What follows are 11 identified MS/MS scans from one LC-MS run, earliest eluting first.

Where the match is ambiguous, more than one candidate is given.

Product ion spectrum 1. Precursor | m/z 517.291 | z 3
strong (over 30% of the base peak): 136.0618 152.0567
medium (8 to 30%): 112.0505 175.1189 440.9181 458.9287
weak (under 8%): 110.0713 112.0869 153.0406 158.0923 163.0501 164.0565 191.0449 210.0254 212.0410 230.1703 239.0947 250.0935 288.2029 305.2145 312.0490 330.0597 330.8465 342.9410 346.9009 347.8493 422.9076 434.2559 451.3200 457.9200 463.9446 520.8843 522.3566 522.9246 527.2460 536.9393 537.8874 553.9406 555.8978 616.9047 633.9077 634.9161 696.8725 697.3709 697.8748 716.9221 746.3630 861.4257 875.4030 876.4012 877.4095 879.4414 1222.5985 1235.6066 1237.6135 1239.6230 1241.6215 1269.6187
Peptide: (tmtpro)-ENEEHK(tmtpro)R
Match confidence: fairly confident
What each peak is: 110.0713 is imm H | 112.0869 is imm R-NH3 | 158.0923 is y(1)-NH3 | 175.1189 is y(1) | 305.2145 is cleaved tag | 434.2559 is b(1)

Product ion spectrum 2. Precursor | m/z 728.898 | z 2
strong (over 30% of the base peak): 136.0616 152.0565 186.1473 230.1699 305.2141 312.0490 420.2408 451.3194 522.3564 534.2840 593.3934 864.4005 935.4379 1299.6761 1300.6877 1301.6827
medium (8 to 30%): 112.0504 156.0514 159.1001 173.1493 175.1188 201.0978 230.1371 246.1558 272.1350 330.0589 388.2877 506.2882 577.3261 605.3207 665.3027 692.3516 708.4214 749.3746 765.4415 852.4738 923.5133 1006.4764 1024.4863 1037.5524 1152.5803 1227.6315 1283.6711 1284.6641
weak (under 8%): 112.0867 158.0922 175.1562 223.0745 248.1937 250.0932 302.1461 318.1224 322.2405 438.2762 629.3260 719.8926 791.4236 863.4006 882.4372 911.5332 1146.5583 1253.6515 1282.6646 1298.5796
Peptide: (tmtpro)-DNASGDAAK(tmtpro)
Match confidence: confident
What each peak is: 305.2141 is cleaved tag | 420.2408 is b(1) | 451.3194 is y(1) | 506.2882 is a(2) | 522.3564 is y(2) | 534.2840 is b(2) | 577.3261 is a(3) | 593.3934 is y(3) | 605.3207 is b(3) | 692.3516 is b(4) | 708.4214 is y(4) | 719.8926 is parent-H2O²⁺ | 749.3746 is b(5) | 765.4415 is y(5) | 852.4738 is y(6) | 864.4005 is b(6) | 923.5133 is y(7) | 935.4379 is b(7) | 1006.4764 is b(8) | 1037.5524 is y(8)

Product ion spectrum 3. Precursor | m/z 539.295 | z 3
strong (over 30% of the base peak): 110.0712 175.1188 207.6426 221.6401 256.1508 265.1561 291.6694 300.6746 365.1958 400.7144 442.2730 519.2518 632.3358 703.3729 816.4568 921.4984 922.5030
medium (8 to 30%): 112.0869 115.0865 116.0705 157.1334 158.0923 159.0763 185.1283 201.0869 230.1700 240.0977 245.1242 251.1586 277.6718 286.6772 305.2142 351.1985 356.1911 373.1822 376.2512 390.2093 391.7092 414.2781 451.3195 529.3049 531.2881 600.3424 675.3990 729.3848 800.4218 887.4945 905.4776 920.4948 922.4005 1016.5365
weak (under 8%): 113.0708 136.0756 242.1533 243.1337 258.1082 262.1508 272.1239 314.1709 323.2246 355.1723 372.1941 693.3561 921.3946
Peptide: (tmtpro)-HSAEAIALEQSR
Match confidence: confident
What each peak is: 110.0712 is imm H | 112.0869 is imm R-NH3 | 157.1334 is internal-AI-CO | 158.0923 is y(1)-NH3 | 159.0763 is internal-SA | 175.1188 is y(1) | 185.1283 is internal-AI | 201.0869 is internal-AE | 221.6401 is b(1)²⁺ | 240.0977 is internal-EQ-H2O | 243.1337 is internal-LE | 245.1242 is y(2)-NH3 | 256.1508 is b(2)-H2O²⁺ | 258.1082 is internal-EQ | 262.1508 is y(2) | 265.1561 is b(2)²⁺ | 272.1239 is internal-AEA | 291.6694 is b(3)-H2O²⁺ | 300.6746 is b(3)²⁺ | 305.2142 is cleaved tag | 314.1709 is internal-EAI | 356.1911 is b(4)-H2O²⁺ | 365.1958 is b(4)²⁺ | 373.1822 is y(3)-NH3 | 390.2093 is y(3) | 391.7092 is b(5)-H2O²⁺ | 400.7144 is b(5)²⁺ | 414.2781 is a(1) | 442.2730 is b(1) | 519.2518 is y(4) | 529.3049 is b(2) | 600.3424 is b(3) | 632.3358 is y(5) | 703.3729 is y(6) | 729.3848 is b(4) | 800.4218 is b(5) | 816.4568 is y(7) | 887.4945 is y(8) | 1016.5365 is y(9)

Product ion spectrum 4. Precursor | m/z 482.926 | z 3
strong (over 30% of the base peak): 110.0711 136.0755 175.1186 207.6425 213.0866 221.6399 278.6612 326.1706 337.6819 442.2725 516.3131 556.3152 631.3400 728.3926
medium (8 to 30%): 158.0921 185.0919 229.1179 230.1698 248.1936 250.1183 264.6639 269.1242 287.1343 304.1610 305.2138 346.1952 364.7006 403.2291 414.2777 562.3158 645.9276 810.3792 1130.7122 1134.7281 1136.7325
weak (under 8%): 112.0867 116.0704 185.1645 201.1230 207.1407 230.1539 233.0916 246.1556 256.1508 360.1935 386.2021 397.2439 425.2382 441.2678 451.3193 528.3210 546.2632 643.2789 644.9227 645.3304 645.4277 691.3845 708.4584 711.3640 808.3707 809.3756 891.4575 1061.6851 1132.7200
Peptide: (tmtpro)-HNYPDLVER
Match confidence: confident
What each peak is: 110.0711 is imm H | 112.0867 is imm R-NH3 | 136.0755 is imm Y | 158.0921 is y(1)-NH3 | 175.1186 is y(1) | 185.0919 is internal-PD-CO | 201.1230 is internal-DL-CO | 213.0866 is internal-PD | 221.6399 is b(1)²⁺ | 229.1179 is internal-DL | 278.6612 is b(2)²⁺ | 287.1343 is y(2)-NH3 | 304.1610 is y(2) | 305.2138 is cleaved tag | 326.1706 is internal-PDL | 360.1935 is b(3)²⁺ | 364.7006 is y(6)²⁺ | 386.2021 is y(3)-NH3 | 403.2291 is y(3) | 414.2777 is a(1) | 425.2382 is internal-PDLV | 442.2725 is b(1) | 516.3131 is y(4) | 528.3210 is a(2) | 556.3152 is b(2) | 631.3400 is y(5) | 691.3845 is a(3) | 711.3640 is y(6)-NH3 | 728.3926 is y(6) | 891.4575 is y(7)

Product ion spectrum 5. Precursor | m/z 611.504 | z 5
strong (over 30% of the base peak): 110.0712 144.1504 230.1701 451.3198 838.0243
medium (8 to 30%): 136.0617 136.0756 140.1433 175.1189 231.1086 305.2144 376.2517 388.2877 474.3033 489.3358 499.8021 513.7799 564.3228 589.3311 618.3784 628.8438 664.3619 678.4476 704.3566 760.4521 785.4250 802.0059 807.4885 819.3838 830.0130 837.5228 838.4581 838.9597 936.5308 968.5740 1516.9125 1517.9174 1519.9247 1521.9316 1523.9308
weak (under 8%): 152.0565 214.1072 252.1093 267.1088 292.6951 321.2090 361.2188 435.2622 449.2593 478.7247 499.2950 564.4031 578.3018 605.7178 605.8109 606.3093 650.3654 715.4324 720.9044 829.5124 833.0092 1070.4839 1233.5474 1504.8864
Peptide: (tmtpro)-C(cam)TK(tmtpro)EEAIEHNYGGHDDDLSVR
Match confidence: confident
What each peak is: 110.0712 is imm H | 136.0756 is imm Y | 175.1189 is y(1) | 252.1093 is internal-GGH | 305.2144 is cleaved tag | 361.2188 is y(3) | 474.3033 is y(4) | 478.7247 is y(8)²⁺ | 499.8021 is b(3)²⁺ | 564.3228 is b(4)²⁺ | 589.3311 is y(5) | 628.8438 is b(5)²⁺ | 664.3619 is b(6)²⁺ | 704.3566 is y(6) | 720.9044 is b(7)²⁺ | 785.4250 is b(8)²⁺ | 819.3838 is y(7) | 1070.4839 is y(10) | 1233.5474 is y(11)

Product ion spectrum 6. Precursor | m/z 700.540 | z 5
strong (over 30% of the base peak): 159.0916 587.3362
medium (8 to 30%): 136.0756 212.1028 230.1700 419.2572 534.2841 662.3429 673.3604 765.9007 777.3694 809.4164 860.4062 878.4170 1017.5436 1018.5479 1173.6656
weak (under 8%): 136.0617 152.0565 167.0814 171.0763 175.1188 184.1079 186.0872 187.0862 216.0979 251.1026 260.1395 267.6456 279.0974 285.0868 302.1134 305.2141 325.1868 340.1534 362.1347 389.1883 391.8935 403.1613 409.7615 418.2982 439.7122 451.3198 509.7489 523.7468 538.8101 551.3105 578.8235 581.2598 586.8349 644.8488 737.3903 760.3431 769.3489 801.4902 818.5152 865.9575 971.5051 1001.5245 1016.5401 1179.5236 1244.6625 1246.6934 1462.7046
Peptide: (tmtpro)-NDQDTWDYTNPNLSGQGDPGSNPNK(tmtpro)R
Match confidence: confident
What each peak is: 136.0756 is imm Y | 159.0916 is imm W | 175.1188 is y(1) | 184.1079 is internal-NP-CO | 186.0872 is internal-GQ | 212.1028 is internal-NP | 216.0979 is internal-TN | 251.1026 is internal-DY-CO | 279.0974 is internal-DY | 302.1134 is internal-WD | 305.2141 is cleaved tag | 325.1868 is internal-PNL | 391.8935 is y(8)³⁺ | 403.1613 is internal-DTW | 409.7615 is y(4)²⁺ | 419.2572 is b(1) | 534.2841 is b(2) | 538.8101 is y(7)²⁺ | 578.8235 is y(8)-NH3²⁺ | 587.3362 is y(8)²⁺ | 644.8488 is y(9)²⁺ | 662.3429 is b(3) | 673.3604 is y(10)²⁺ | 737.3903 is y(11)²⁺ | 760.3431 is b(4)-NH3 | 765.9007 is y(12)²⁺ | 777.3694 is b(4) | 801.4902 is y(4)-NH3 | 809.4164 is y(13)²⁺ | 818.5152 is y(4) | 860.4062 is b(5)-H2O | 865.9575 is y(14)²⁺ | 878.4170 is b(5) | 971.5051 is y(16)²⁺ | 1173.6656 is y(8) | 1179.5236 is b(7)

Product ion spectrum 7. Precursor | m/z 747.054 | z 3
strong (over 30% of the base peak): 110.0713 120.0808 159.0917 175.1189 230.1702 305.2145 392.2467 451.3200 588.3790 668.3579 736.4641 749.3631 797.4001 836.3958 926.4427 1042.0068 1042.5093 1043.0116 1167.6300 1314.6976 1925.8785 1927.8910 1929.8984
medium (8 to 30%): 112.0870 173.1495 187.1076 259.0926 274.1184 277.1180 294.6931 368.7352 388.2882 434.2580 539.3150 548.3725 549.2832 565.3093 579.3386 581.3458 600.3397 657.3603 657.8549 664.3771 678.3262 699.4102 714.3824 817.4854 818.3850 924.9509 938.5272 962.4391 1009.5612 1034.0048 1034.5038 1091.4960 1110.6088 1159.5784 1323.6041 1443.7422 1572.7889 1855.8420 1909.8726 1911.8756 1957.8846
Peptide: (tmtpro)-EDEASWSVDVTQHK(tmtpro)
Match confidence: confident
What each peak is: 110.0713 is imm H | 159.0917 is imm W | 294.6931 is y(2)²⁺ | 305.2145 is cleaved tag | 434.2580 is b(1) | 451.3200 is y(1) | 549.2832 is b(2) | 588.3790 is y(2) | 600.3397 is y(8)-H2O²⁺ | 678.3262 is b(3) | 699.4102 is y(3)-NH3 | 749.3631 is b(4) | 817.4854 is y(4) | 818.3850 is b(5)-H2O | 836.3958 is b(5) | 1091.4960 is b(7)-H2O | 1323.6041 is b(9)
Another precursor seems to contribute: (tmtpro)-SFEEEFGTASDK(tmtpro)ER (3+), giving 175.1189 is y(1) | 539.3150 is b(2) | 668.3579 is b(3) | 736.4641 is y(3) | 797.4001 is b(4) | 926.4427 is b(5) | 938.5272 is y(5) | 1009.5612 is y(6) | 1110.6088 is y(7) | 1167.6300 is y(8) | 1314.6976 is y(9) | 1443.7422 is y(10) | 1572.7889 is y(11)

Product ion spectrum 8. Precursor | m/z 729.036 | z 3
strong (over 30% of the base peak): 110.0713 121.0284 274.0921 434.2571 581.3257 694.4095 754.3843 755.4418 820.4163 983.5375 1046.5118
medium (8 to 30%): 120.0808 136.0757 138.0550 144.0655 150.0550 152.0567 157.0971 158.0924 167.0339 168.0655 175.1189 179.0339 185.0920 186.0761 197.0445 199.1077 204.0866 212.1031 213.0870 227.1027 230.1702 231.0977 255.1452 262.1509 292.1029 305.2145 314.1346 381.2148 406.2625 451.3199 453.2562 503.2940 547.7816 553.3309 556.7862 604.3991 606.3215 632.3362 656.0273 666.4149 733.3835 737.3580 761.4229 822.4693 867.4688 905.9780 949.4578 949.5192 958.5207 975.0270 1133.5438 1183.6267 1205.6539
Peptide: (tmtpro)-EFLQTESPESTELQSR
Match confidence: confident
What each peak is: 120.0808 is imm F | 158.0924 is y(1)-NH3 | 175.1189 is y(1) | 262.1509 is y(2) | 305.2145 is cleaved tag | 314.1346 is internal-ESP | 406.2625 is a(1) | 434.2571 is b(1) | 503.2940 is y(4) | 553.3309 is a(2) | 581.3257 is b(2) | 632.3362 is y(5) | 666.4149 is a(3) | 694.4095 is b(3) | 733.3835 is y(6) | 820.4163 is y(7) | 822.4693 is b(4) | 949.4578 is y(8) | 1046.5118 is y(9) | 1133.5438 is y(10)
Another precursor seems to contribute: (tmtpro)-TVVTEDFSHLPPEQQR (3+), giving 604.3991 is b(3) | 754.3843 is y(6) | 867.4688 is y(7) | 949.5192 is b(6)

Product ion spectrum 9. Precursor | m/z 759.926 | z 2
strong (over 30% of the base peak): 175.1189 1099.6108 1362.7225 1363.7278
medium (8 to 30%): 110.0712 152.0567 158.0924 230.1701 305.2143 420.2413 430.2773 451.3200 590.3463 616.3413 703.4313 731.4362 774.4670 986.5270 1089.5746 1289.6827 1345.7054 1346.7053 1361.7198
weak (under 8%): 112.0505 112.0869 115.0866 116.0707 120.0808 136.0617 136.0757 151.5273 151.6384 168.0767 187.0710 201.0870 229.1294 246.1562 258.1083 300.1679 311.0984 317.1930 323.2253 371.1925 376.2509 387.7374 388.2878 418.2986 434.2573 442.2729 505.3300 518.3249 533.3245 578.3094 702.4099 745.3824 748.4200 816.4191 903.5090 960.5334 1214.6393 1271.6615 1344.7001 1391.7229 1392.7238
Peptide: (tmtpro)-DLGLAEGELAAR
Match confidence: confident
What each peak is: 112.0869 is imm R-NH3 | 158.0924 is y(1)-NH3 | 175.1189 is y(1) | 229.1294 is y(2)-NH3 | 246.1562 is y(2) | 258.1083 is internal-AEG | 300.1679 is y(3)-NH3 | 305.2143 is cleaved tag | 317.1930 is y(3) | 371.1925 is internal-GLAE | 420.2413 is b(1) | 430.2773 is y(4) | 505.3300 is a(2) | 533.3245 is b(2) | 590.3463 is b(3) | 616.3413 is y(6) | 703.4313 is b(4) | 745.3824 is y(7) | 774.4670 is b(5) | 816.4191 is y(8) | 903.5090 is b(6) | 960.5334 is b(7) | 986.5270 is y(10) | 1089.5746 is b(8) | 1099.6108 is y(11)

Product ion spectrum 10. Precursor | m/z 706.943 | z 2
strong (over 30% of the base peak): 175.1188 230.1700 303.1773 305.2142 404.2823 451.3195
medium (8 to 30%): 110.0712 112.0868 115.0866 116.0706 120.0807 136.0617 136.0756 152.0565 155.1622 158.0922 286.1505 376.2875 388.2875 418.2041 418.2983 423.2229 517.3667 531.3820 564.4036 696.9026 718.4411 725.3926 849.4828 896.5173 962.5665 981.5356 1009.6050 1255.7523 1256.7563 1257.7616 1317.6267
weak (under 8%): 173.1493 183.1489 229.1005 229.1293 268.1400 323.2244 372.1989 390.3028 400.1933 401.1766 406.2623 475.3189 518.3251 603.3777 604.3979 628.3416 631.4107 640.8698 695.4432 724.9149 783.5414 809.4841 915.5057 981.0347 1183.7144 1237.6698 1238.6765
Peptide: (tmtpro)-VLSNMIK(tmtpro)
Match confidence: confident
What each peak is: 305.2142 is cleaved tag | 376.2875 is a(1) | 404.2823 is b(1) | 451.3195 is y(1) | 517.3667 is b(2) | 564.4036 is y(2) | 604.3979 is b(3) | 695.4432 is y(3) | 718.4411 is b(4) | 809.4841 is y(4) | 849.4828 is b(5) | 896.5173 is y(5) | 962.5665 is b(6) | 1009.6050 is y(6)

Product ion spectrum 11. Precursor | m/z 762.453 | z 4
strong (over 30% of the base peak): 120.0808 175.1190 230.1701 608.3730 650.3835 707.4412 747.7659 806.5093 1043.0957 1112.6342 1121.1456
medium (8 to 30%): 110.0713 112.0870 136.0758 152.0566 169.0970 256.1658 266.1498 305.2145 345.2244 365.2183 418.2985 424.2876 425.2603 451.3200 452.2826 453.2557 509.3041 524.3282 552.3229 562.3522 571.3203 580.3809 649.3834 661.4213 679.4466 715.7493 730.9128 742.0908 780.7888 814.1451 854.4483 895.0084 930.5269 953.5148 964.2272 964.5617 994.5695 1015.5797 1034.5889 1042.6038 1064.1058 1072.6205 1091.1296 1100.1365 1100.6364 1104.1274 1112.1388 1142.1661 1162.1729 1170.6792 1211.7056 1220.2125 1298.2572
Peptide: (tmtpro)-FGVVVPPAVAGARPELLVVGSRPELGR
Match confidence: fairly confident
What each peak is: 112.0870 is imm R-NH3 | 120.0808 is imm F | 169.0970 is internal-PA | 175.1190 is y(1) | 256.1658 is internal-GVV | 266.1498 is internal-PPA | 305.2145 is cleaved tag | 345.2244 is y(3) | 365.2183 is internal-VPPA | 424.2876 is a(1) | 452.2826 is b(1) | 509.3041 is b(2) | 571.3203 is y(5) | 580.3809 is a(3) | 608.3730 is b(3) | 679.4466 is a(4) | 707.4412 is b(4) | 747.7659 is y(22)³⁺ | 780.7888 is y(23)³⁺ | 806.5093 is b(5) | 854.4483 is y(8)-NH3 | 895.0084 is y(17)-NH3²⁺ | 930.5269 is y(18)-NH3²⁺ | 953.5148 is y(9)-NH3 | 1015.5797 is y(20)-NH3²⁺ | 1064.1058 is y(21)-NH3²⁺ | 1072.6205 is y(21)²⁺ | 1112.1388 is y(22)-H2O²⁺ | 1112.6342 is y(22)-NH3²⁺ | 1121.1456 is y(22)²⁺ | 1162.1729 is y(23)-NH3²⁺ | 1170.6792 is y(23)²⁺ | 1211.7056 is y(24)-NH3²⁺ | 1220.2125 is y(24)²⁺ | 1298.2572 is y(26)²⁺

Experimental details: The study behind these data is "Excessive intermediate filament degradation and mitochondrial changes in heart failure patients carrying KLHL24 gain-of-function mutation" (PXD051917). The material is from Homo sapiens. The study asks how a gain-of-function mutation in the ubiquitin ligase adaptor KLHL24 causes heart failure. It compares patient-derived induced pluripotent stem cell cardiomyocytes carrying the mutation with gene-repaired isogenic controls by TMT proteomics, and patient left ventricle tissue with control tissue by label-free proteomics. Protein digestion was performed with trypsin. Data were collected with HCD fragmentation on Orbitrap Exploris 480.